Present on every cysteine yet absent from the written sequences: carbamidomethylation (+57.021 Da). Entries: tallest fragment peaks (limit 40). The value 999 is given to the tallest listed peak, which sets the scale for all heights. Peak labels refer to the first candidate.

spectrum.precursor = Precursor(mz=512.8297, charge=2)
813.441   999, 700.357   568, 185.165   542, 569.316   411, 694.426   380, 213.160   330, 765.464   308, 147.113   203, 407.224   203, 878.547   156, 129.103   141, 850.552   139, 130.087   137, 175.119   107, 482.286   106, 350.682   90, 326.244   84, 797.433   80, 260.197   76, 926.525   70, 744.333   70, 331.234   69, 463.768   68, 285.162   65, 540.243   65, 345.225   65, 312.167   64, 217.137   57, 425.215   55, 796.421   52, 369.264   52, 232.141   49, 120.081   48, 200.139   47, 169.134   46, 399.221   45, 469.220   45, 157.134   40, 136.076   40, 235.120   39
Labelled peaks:
- y1-H2O, 129.103
- y1-NH3, 130.087
- y1, 147.113
- a2, 185.165
- b2, 213.160
- y2, 260.197
- y3, 331.234
- b3, 369.264
- b6, 694.426
- b7, 765.464
- a8, 850.552
- b8, 878.547
Assignment: VLRPIN(deam)ALK
Confidence: confident, 98%
Other possibilities: none close
PTMs: deamidation on N6; Elemental formula: C47H85N13O12; Calculated mass: 1023.6441 Da; Mass error: +0.8 ppm; Intensity explained: 41%; Stretches of unproven order: V1-L2, P4-N6

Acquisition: Species: Moorella thermoacetica ATCC 39073. Sample conditions: strain: ATCC 39073. The protein sample was treated with trypsin for digestion. Instrument: Orbitrap Fusion Lumos (fragmentation by HCD).